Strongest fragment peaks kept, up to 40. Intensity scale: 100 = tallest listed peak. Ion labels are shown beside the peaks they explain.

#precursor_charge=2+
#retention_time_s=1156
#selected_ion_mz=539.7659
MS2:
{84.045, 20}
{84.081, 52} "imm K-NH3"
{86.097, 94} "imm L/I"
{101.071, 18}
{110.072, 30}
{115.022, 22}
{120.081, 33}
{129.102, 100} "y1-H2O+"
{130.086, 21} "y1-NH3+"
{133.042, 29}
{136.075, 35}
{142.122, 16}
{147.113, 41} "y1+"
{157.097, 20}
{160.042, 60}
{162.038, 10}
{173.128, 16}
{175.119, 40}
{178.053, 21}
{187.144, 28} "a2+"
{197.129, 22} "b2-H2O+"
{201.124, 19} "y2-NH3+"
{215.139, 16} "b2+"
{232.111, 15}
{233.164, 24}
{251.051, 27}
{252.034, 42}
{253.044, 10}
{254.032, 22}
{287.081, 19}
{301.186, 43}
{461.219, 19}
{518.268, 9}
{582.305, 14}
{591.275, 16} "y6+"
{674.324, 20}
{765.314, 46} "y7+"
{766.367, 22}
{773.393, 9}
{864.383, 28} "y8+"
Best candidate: LTVC[+71.0371]DNSGAK
P(correct): 40%
Runners-up: anything else, probability 60%

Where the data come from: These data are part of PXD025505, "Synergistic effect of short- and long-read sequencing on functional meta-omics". Sample conditions: organism: human gut metagenome; material: feces; clinical group: healthy; extract: protein fraction from sequential DNA/RNA/protein extraction, in-gel tryptic digest. Peptides were produced with trypsin as the protease. Instrument: Q Exactive HF.